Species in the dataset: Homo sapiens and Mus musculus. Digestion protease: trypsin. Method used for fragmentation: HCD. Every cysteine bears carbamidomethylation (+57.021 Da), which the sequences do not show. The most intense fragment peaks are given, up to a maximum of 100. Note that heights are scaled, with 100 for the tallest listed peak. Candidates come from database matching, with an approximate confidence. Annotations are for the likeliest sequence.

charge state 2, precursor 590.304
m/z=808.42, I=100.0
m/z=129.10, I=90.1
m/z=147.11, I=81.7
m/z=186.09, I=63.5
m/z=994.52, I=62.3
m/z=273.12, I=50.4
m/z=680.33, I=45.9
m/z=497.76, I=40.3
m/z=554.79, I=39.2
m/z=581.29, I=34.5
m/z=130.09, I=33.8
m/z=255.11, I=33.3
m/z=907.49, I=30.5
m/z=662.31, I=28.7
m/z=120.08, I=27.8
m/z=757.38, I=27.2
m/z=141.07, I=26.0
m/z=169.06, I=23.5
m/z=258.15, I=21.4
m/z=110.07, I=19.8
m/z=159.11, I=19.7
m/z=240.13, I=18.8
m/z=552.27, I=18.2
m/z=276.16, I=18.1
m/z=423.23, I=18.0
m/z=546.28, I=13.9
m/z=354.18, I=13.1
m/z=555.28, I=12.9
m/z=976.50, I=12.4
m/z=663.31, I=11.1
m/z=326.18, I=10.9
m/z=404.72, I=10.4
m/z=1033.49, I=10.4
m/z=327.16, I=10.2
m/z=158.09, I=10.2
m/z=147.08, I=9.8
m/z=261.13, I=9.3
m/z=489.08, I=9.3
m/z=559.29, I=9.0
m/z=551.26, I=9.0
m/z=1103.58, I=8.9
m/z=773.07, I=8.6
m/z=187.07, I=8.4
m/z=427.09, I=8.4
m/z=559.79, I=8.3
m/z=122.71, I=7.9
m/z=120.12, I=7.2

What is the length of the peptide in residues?
10 residues in total.

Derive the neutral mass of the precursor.
1178.593 Da, i.e. (m/z − 1.00728) × 2.

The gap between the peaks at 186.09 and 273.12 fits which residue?
Measured gap 87.03 versus residue mass 87.03: a match to serine (S).

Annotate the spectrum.
120.08 → imm. F
129.10 → y1-H2O
130.09 → y1-NH3
147.11 → y1
158.09 → a2
169.06 → b2-NH3
186.09 → b2
255.11 → b3-H2O
258.15 → y2-H2O
273.12 → b3
276.16 → y2
354.18 → b4-H2O
404.72 → y6(2+)
423.23 → y3
497.76 → y8(2+)
546.28 → y9-NH3(2+)
552.27 → y4
554.79 → y9(2+)
581.29 → prec-H2O(2+)
662.31 → y5-H2O
663.31 → y5-NH3
680.33 → y5
757.38 → b7
808.42 → y6
907.49 → y7
976.50 → y8-H2O
994.52 → y8
1033.49 → b9

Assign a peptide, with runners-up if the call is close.
ANSVKQEFEK
ID confidence: very strong, 99%
Close rivals: -

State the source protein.
Cullin-associated NEDD8-dissociated protein 1 (CAND1, Q86VP6, Homo sapiens), residues 1159 to 1168; it is shared, with other genes numbering 1.

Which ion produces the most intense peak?
At m/z 808.42: y6, corresponding to the last 6 residues (KQEFEK), charge 1+.

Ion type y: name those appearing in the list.
y1, y2, y3, y4, y5, y6, y7, y8 and y9.

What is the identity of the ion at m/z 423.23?
The peak at m/z 423.23 is the ion y3, which here means the last 3 residues (FEK), charge 1+.